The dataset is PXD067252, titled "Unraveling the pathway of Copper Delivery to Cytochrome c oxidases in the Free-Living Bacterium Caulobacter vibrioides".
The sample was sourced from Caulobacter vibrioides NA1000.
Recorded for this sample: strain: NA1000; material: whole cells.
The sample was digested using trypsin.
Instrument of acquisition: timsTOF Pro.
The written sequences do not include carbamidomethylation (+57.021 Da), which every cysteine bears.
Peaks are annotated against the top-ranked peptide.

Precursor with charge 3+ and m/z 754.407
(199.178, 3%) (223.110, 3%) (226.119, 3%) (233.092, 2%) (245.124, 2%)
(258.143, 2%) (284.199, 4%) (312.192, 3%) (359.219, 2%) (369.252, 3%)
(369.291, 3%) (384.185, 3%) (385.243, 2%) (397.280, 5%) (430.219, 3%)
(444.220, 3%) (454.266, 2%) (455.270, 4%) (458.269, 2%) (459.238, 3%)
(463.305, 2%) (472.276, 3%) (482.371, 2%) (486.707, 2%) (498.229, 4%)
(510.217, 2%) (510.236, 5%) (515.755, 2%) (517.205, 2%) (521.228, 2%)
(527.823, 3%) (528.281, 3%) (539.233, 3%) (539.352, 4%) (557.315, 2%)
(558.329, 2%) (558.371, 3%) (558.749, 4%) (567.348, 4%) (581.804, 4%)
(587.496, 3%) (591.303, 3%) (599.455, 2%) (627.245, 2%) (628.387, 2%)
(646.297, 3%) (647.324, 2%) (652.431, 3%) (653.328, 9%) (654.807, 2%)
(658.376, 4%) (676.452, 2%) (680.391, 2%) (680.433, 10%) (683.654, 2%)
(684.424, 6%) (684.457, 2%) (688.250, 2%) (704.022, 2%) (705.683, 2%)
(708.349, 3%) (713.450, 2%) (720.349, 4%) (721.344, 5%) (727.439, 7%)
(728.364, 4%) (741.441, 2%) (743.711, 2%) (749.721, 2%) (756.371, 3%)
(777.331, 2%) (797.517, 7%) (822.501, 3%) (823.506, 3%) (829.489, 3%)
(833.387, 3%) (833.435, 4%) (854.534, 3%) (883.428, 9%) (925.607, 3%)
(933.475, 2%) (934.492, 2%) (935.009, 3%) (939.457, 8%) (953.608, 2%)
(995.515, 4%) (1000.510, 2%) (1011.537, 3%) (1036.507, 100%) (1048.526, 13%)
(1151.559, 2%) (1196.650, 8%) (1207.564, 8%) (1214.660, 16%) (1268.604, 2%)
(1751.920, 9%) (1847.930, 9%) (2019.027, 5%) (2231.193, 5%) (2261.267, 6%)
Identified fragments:
mz,ion
653.328,y6
939.457,y9 +GQT
1036.507,y10 +P
1207.564,y12 +GN
654.807,y13^2 +T
284.199,b3 +IIG
397.280,b4 +I
797.517,b8
854.534,b9 +G
953.608,b10 +V
510.236,y10-NH3^2
646.297,y13-NH3^2
1847.930,y19-NH3
567.348,b6-H2O
680.433,b7-H2O
199.178,a2
925.607,a10
258.143,GVT internal
369.252,IVGV internal
385.243,IGIT internal
498.229,PGQTN internal
Putative peptide: IIGITSIVGVTGNPGQTNYAASK (strong)
PTMs: none | Molecular formula: C99H165N27O33 | Calculated mass: 2260.2063 Da | Matched intensity: 42% | Backbone bonds with an ion: 9 of 22 | From protein: 3-oxoacyl-[acyl-carrier-protein] reductase (CCNA_01747, A0A0H3C8Q3) | Location: 135-157 | Measured neutral mass: 2260.199 Da
Likely co-fragmented peptide: RVMFGEITNPQLATITDLDK/3 at m/z 754.73, with y5 591.303, b6 720.349, b7 833.435, b9 1048.526, y11 1214.660